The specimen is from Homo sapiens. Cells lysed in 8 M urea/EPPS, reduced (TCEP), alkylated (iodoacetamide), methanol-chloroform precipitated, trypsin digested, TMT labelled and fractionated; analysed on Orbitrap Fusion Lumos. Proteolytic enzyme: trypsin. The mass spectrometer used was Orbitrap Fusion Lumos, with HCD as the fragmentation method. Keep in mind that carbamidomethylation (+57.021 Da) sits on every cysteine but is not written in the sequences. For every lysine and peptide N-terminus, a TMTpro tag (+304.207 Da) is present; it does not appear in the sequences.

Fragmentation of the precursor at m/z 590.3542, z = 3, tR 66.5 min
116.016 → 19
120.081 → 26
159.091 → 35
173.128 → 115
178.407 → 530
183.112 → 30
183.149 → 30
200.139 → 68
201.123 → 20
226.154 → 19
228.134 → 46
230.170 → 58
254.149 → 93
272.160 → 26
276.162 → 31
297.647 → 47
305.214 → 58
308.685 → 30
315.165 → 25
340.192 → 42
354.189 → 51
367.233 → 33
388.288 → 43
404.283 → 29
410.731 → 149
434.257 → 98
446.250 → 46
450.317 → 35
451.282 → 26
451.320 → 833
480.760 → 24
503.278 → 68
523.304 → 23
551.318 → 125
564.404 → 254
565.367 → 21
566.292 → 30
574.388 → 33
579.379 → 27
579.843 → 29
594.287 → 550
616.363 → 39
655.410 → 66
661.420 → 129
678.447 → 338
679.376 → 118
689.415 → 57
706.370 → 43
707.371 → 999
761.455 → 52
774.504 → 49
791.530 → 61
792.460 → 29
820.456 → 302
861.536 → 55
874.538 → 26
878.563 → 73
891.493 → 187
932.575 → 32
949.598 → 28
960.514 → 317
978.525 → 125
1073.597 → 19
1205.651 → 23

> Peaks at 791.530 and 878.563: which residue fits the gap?
It works out to 87.033, which fits serine (S) (residue mass 87.032).

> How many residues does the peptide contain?
10 residues long.

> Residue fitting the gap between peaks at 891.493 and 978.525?
Observed difference: 87.032. Matching residue: serine (S). Residue mass: 87.032.

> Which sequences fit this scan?
* ECILASLNIK, 99%

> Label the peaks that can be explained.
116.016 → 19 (?)
120.081 → 26 (?)
159.091 → 35 (?)
173.128 → 115 (int. SL-CO)
178.407 → 530 (?)
183.112 → 30 (int. SL-H2O)
183.149 → 30 (?)
200.139 → 68 (int. LN-CO)
201.123 → 20 (int. SL)
226.154 → 19 (?)
228.134 → 46 (int. LN)
230.170 → 58 (?)
254.149 → 93 (int. LAS-H2O)
272.160 → 26 (int. LAS)
276.162 → 31 (?)
297.647 → 47 (?)
305.214 → 58 (intact tag)
308.685 → 30 (?)
315.165 → 25 (int. SLN)
340.192 → 42 (?)
354.189 → 51 (?)
367.233 → 33 (?)
388.288 → 43 (?)
404.283 → 29 (?)
410.731 → 149 (?)
434.257 → 98 (b1)
446.250 → 46 (?)
450.317 → 35 (?)
451.282 → 26 (?)
451.320 → 833 (y1)
480.760 → 24 (?)
503.278 → 68 (?)
523.304 → 23 (?)
551.318 → 125 (?)
564.404 → 254 (y2)
565.367 → 21 (?)
566.292 → 30 (a2)
574.388 → 33 (?)
579.379 → 27 (y8-H2O(2+))
579.843 → 29 (?)
594.287 → 550 (b2)
616.363 → 39 (?)
655.410 → 66 (?)
661.420 → 129 (y3-NH3)
678.447 → 338 (y3)
679.376 → 118 (a3)
689.415 → 57 (?)
706.370 → 43 (?)
707.371 → 999 (b3)
761.455 → 52 (?)
774.504 → 49 (y4-NH3)
791.530 → 61 (y4)
792.460 → 29 (a4)
820.456 → 302 (b4)
861.536 → 55 (y5-NH3)
874.538 → 26 (?)
878.563 → 73 (y5)
891.493 → 187 (b5)
932.575 → 32 (y6-NH3)
949.598 → 28 (y6)
960.514 → 317 (b6-H2O)
978.525 → 125 (b6)
1073.597 → 19 (b7-H2O)
1205.651 → 23 (b8)

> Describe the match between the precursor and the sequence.
The mass error is -0.3 ppm, as the calculated m/z is 590.3544.